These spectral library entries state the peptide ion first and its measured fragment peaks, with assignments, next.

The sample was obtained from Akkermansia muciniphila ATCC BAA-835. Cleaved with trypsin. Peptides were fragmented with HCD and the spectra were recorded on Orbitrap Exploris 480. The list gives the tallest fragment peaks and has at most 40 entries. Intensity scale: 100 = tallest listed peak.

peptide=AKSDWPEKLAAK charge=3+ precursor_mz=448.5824
102.055	6	imm(E)
110.071	9	?
129.102	100	y1-H2O
130.086	9	y1-NH3
147.113	14	y1
155.118	4	?
159.091	38	imm(W)
173.128	12	?
175.119	8	?
183.113	5	b2-NH3
200.139	8	b2
201.123	9	y2-NH3
218.150	6	y2
289.187	6	y3
378.734	13	y7++
389.144	4	int(SDW)
402.198	6	b4
402.271	9	y4
419.228	6	?
424.903	4	y11+++
425.237	5	y11+++ 13C
437.197	5	?
463.261	9	y8-NH3++
471.774	14	y8++
530.365	8	y5
539.318	4	int(PEKLA)
566.243	10	?
567.245	10	?
568.237	4	?
572.803	24	y10++
588.277	7	b5
610.358	8	int(PEKLAA)
636.852	4	y11++
659.407	8	y6
695.284	14	?
696.288	29	?
756.461	41	y7
765.307	5	?
782.316	17	?
783.319	53	?
Match confidence: 99%